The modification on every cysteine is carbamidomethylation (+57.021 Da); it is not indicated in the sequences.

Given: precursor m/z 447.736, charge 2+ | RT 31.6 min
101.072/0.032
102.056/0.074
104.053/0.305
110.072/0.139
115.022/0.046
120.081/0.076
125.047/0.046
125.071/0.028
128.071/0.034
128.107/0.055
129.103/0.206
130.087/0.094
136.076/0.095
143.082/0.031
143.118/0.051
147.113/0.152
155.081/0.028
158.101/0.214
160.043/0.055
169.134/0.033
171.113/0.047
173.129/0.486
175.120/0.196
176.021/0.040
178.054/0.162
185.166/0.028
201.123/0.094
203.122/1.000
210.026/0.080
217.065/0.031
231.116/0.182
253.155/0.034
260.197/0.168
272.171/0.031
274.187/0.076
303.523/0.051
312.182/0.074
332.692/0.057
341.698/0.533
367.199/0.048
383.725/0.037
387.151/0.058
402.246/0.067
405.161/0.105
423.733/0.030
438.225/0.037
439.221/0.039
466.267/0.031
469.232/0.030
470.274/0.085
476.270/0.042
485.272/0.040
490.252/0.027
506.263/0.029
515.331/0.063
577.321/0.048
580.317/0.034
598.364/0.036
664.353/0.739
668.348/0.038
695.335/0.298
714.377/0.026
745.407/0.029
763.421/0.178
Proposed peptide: MVSTSEIK (0.99)
PTMs: none; Chemical formula: C37H67N9O14S; Theoretical neutral mass: 893.4528 Da; Backbone bonds with an ion: 6 of 7; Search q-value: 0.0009; Precursor neutral mass: 893.457 Da; Order taken from the database: S5-E6
Interpreted peaks:
101.072/0.032 "unknown"
102.056/0.074 "Imm-E"
104.053/0.305 "Imm-M"
110.072/0.139 "unknown"
115.022/0.046 "unknown"
120.081/0.076 "unknown"
125.047/0.046 "unknown"
125.071/0.028 "unknown"
128.071/0.034 "unknown"
128.107/0.055 "unknown"
129.103/0.206 "y1-H2O"
130.087/0.094 "y1-NH3"
136.076/0.095 "unknown"
143.082/0.031 "unknown"
143.118/0.051 "unknown"
147.113/0.152 "y1"
155.081/0.028 "unknown"
158.101/0.214 "unknown"
160.043/0.055 "unknown"
169.134/0.033 "unknown"
171.113/0.047 "unknown"
173.129/0.486 "unknown"
175.120/0.196 "unknown"
176.021/0.040 "unknown"
178.054/0.162 "unknown"
185.166/0.028 "unknown"
201.123/0.094 "unknown"
203.122/1.000 "a2"
210.026/0.080 "unknown"
217.065/0.031 "unknown"
231.116/0.182 "b2"
253.155/0.034 "unknown"
260.197/0.168 "y2"
272.171/0.031 "unknown"
274.187/0.076 "unknown"
303.523/0.051 "unknown"
312.182/0.074 "unknown"
332.692/0.057 "unknown"
341.698/0.533 "unknown"
367.199/0.048 "unknown"
383.725/0.037 "unknown"
387.151/0.058 "unknown"
402.246/0.067 "unknown"
405.161/0.105 "int(STSE)"
423.733/0.030 "unknown"
438.225/0.037 "unknown"
439.221/0.039 "prec-NH3 2+"
466.267/0.031 "unknown"
469.232/0.030 "unknown"
470.274/0.085 "unknown"
476.270/0.042 "y4"
485.272/0.040 "unknown"
490.252/0.027 "unknown"
506.263/0.029 "unknown"
515.331/0.063 "unknown"
577.321/0.048 "y5"
580.317/0.034 "unknown"
598.364/0.036 "unknown"
664.353/0.739 "y6"
668.348/0.038 "unknown"
695.335/0.298 "unknown"
714.377/0.026 "unknown"
745.407/0.029 "y7-H2O"
763.421/0.178 "y7"

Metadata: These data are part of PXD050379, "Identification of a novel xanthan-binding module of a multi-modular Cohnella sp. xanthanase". The sample originates from Cohnella sp. Sample conditions: strain: 56 VKM B-36720; genome: JAZDQE000000000; material: culture supernatant (secretome); extract: in-gel tryptic digest. Digest: trypsin. Tandem mass spectra were obtained on Q Exactive HF by means of HCD fragmentation.